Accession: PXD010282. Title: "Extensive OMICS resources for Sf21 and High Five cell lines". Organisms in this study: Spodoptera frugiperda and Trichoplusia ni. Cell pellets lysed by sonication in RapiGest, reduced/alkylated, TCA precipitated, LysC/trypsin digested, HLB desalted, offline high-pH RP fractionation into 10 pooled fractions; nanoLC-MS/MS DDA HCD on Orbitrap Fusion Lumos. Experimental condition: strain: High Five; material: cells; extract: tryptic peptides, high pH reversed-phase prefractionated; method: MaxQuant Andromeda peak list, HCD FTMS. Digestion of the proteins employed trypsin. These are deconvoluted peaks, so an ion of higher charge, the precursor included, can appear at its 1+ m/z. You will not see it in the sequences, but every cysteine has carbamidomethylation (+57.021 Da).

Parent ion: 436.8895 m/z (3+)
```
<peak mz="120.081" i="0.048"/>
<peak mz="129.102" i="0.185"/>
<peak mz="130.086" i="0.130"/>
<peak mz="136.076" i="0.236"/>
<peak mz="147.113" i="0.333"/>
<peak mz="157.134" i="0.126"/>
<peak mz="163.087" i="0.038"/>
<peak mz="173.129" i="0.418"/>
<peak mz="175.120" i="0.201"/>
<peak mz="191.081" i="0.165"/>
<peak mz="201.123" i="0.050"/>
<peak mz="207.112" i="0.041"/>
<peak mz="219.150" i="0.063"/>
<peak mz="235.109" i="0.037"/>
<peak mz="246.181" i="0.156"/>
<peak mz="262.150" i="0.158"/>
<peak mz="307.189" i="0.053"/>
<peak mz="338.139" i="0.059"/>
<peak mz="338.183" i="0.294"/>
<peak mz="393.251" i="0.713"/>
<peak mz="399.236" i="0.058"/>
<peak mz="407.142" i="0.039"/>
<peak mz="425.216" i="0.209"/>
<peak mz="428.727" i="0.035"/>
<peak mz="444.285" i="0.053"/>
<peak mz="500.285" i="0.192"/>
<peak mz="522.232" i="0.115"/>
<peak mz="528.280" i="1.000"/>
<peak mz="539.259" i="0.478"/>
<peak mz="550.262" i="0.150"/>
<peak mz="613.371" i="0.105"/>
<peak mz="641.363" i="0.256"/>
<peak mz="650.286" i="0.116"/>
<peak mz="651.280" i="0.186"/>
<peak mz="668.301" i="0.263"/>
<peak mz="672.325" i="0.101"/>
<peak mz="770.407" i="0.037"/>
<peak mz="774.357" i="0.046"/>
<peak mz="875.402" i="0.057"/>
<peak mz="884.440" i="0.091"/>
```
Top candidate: LREEIENYSR
Probability: 99%
Calculated monoisotopic mass: 1307.6470 Da; Share of listed intensity explained: 51%; Bonds covered: 7 of 9; Protein match: Serine hydroxymethyltransferase (LOC113491873, A0A7E5V9B9); Order not shown by the fragments: L1-E3
Matched peaks: 528.280 is b4; 539.259 is y4; 668.301 is y5; 641.363 is b5; 136.076 is Y immonium; 425.216 is y3; 175.120 is y1; 500.285 is a4; 651.280 is y5-NH3; 262.150 is y2; 650.286 is y5-H2O; 522.232 is y4-NH3; 613.371 is a5; 399.236 is b3; 770.407 is b6